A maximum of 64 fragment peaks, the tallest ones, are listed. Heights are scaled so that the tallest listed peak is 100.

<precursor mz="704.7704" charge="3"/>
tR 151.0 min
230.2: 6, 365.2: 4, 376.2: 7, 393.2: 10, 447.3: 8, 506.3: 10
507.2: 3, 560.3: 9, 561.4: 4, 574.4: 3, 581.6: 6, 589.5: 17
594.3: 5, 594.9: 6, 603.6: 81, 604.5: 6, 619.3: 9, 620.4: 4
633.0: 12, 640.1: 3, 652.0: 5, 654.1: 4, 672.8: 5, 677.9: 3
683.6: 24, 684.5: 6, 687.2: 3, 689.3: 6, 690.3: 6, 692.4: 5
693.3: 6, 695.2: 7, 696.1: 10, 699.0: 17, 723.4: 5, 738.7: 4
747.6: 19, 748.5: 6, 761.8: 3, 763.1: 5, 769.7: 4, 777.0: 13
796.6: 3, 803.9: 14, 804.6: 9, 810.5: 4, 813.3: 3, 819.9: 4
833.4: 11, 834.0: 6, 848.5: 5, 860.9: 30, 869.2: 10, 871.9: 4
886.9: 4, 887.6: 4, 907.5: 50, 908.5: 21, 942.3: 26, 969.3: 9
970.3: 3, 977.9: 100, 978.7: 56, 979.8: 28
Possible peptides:
1. (+229.16)-YLLQTK(+229.16)PSYLAK(+229.16) (near certain)
Chemical formula: C92[13C]12H169N18[15N]3O24
Monoisotopic mass: 2111.2963 Da
Bond coverage: 11 of 11
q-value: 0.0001
Taxon: Rattus norvegicus
Peptide ends: one end was not made by the enzyme
Stretches of unproven order: none
Peak annotations:
y1 376.2
y2 447.3
y3 560.3
y4 723.4
y5 810.5
y6 907.5
y7++ 633.0
y8++ 683.6
y10++ 803.9
y11++ 860.9
b1 393.2
b2 506.3
b3 619.3
b5 848.5
b6++ 603.6
b7++ 652.0
b9++ 777.0
b10++ 833.4
b11++ 869.2
a1 365.2
y9++ or b4 747.6
parent-H2O+++ 699.0
b2 isotope 507.2
y3 isotope 561.4
b3 isotope 620.4
y6 isotope 908.5

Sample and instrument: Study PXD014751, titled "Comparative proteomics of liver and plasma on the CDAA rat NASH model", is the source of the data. The analysed material came from Rattus norvegicus. Sample details: strain: Han Wistar (RjHan:WI); time: 12 weeks on diet; diet: CDAA and CSAA animals mixed in one TMT plex. The enzyme used for digestion was trypsin. Fragment spectra were generated by CID and measured on Orbitrap Fusion Lumos. Fragment masses are of low resolution, good to about 0.5 m/z.